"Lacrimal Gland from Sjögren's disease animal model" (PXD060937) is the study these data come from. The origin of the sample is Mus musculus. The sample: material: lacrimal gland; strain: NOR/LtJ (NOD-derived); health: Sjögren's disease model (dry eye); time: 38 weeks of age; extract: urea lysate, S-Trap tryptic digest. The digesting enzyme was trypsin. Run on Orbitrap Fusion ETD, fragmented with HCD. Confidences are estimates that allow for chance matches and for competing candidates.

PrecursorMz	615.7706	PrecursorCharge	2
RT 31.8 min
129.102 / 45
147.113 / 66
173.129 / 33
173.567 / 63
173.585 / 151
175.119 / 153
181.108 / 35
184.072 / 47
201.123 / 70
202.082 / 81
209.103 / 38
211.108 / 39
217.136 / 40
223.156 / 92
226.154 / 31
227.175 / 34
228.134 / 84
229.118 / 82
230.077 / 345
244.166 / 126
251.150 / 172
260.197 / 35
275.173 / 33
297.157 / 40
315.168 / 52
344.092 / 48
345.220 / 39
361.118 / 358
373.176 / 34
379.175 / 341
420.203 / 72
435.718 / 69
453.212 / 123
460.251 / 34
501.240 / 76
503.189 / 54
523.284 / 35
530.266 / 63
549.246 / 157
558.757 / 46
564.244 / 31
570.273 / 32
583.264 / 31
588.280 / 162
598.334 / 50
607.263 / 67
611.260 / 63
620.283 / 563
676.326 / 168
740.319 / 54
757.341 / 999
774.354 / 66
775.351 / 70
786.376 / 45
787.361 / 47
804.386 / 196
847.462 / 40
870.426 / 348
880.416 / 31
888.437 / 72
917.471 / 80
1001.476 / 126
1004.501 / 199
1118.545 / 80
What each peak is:
  175.119 y_1 +R
  420.203 y_3 +NM
  549.246 y_4 +E
  620.283 y_5 +A
  757.341 y_6 +H
  379.175 y_6++
  870.426 y_7 +I
  435.718 y_7++
  501.240 y_8++ +M
  230.077 b_2 +ND
  361.118 b_3 +M
  611.260 b_5 +IH
  740.319 y_6-NH3
  344.092 b_3-NH3
  202.082 a_2
  583.264 a_5
  607.263 precursor-NH3++
  181.108 int. HA-CO
  209.103 int. HA
  223.156 int. IH-CO
  251.150 int. IH
Shortlist:
1) NDMIHAENMR	99%
Mods: none
Matched intensity: 58%
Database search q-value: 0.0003
Source protein: Moesin (Msn, P26041)
Residues: 541-550
Species: Mus musculus
Neutral mass: 1229.527 Da
Cleavage: one end was not made by the enzyme
Stretches of unproven order: N1-D2, N8-M9